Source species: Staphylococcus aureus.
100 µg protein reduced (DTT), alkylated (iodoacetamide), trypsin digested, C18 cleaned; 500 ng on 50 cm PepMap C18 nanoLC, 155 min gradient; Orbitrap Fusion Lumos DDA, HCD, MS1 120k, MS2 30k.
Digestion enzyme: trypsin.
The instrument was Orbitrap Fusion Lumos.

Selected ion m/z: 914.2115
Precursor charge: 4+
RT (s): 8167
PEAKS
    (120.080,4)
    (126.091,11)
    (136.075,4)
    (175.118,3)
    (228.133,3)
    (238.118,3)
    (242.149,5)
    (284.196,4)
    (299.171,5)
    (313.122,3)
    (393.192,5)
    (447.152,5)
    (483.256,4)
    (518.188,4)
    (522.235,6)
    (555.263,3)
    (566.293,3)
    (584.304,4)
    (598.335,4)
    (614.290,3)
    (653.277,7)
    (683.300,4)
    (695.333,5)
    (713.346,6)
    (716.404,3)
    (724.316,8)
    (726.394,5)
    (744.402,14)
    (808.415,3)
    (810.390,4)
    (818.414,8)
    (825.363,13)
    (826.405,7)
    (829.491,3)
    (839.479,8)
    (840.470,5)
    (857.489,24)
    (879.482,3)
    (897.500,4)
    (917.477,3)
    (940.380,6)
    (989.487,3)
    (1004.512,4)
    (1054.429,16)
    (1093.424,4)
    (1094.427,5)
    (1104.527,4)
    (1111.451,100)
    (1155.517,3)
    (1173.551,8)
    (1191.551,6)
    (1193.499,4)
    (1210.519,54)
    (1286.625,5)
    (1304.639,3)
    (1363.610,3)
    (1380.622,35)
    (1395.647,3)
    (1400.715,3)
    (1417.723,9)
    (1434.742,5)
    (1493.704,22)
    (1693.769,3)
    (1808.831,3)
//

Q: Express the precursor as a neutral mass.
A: 3652.817 Da. Working: subtract the proton mass 1.00728 from the m/z, then multiply by 4.

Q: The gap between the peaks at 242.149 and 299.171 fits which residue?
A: Peak-to-peak difference 57.022; matches glycine (G), residue mass 57.021.

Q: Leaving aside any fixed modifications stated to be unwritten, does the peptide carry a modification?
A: Yes, this peptide has acetylation on K23.

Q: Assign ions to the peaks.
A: y1 at 175.118; y3 at 393.192; y4 at 522.235; y5 at 653.277; y6 at 724.316; y7 at 825.363; y8 at 940.380; y9 at 1054.429; y10 at 1111.451; y11 at 1210.519; y12 at 1380.622; y13 at 1493.704; y16 at 1808.831; y21+++ at 810.390; b2 at 242.149; b3 at 299.171; b8 at 744.402; b9 at 857.489; y10-H2O at 1093.424; y10-NH3 at 1094.427; y11-NH3 at 1193.499; y12-NH3 at 1363.610; b8-H2O at 726.394; b9-H2O at 839.479; b9-NH3 at 840.470; a8 at 716.404; a9 at 829.491; internal LN at 228.133; internal IK[+42.0106] at 284.196; internal PGTLN at 483.256; internal PGTLNT at 584.304; Imm-F at 120.080; Imm-K(ac)-NH3 at 126.091; Imm-Y at 136.075

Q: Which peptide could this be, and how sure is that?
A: LQGLGAGFIPGTLNTEIYDSIIK[+42.0106]VGNDTAMEMSR (90%)

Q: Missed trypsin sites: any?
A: The peptide contains none.

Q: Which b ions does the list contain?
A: b2, b3, b8 and b9.